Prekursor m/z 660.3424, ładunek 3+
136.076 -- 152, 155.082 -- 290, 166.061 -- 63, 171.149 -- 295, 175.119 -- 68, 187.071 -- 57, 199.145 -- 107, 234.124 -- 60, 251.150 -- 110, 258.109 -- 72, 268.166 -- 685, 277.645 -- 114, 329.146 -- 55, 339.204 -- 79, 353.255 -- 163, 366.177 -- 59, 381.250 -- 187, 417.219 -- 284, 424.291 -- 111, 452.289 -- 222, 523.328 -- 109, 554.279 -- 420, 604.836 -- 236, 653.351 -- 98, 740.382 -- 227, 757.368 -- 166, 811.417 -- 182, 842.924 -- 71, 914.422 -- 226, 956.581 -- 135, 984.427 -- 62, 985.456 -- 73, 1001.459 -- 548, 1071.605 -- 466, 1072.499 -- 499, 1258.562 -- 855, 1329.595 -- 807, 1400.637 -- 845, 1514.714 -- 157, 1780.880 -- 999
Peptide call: VVPGLLAAGEASCASVHGANR 0.99
Mods: none
Monoisotopic mass: 1978.0054 Da
Matched intensity: 81%
Bond coverage: 14 of 20
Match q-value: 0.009
Order taken from the database: P3-L5, G9-E10, G18-N20
Peaks accounted for:
136.076 -- 152 none, 155.082 -- 290 internal PG, 166.061 -- 63 none, 171.149 -- 295 a2, 175.119 -- 68 y1, 187.071 -- 57 internal GE, 199.145 -- 107 b2, 234.124 -- 60 none, 251.150 -- 110 none, 258.109 -- 72 internal AGE, 268.166 -- 685 internal PGL, 277.645 -- 114 y5 2+, 329.146 -- 55 internal AAGE, 339.204 -- 79 none, 353.255 -- 163 none, 366.177 -- 59 none, 381.250 -- 187 internal PGLL, 417.219 -- 284 y4, 424.291 -- 111 none, 452.289 -- 222 internal PGLLA, 523.328 -- 109 internal PGLLAA, 554.279 -- 420 y5, 604.836 -- 236 none, 653.351 -- 98 y6, 740.382 -- 227 y7, 757.368 -- 166 y16 2+, 811.417 -- 182 y8, 842.924 -- 71 none, 914.422 -- 226 y9, 956.581 -- 135 none, 984.427 -- 62 y10-NH3, 985.456 -- 73 none, 1001.459 -- 548 y10, 1071.605 -- 466 none, 1072.499 -- 499 y11, 1258.562 -- 855 y13, 1329.595 -- 807 y14, 1400.637 -- 845 y15, 1514.714 -- 157 none, 1780.880 -- 999 y19

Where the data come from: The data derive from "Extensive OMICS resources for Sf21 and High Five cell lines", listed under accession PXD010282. Species in the dataset: Spodoptera frugiperda and Trichoplusia ni. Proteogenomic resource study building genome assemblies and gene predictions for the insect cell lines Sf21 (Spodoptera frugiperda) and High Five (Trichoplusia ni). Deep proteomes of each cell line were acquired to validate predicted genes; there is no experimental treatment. The sample: strain: High Five; material: cells; extract: tryptic peptides, high pH reversed-phase prefractionated; method: MaxQuant Andromeda peak list, HCD FTMS. Digested with trypsin. Processing: isotope clusters collapsed and converted to charge 1; other peaks left as measured.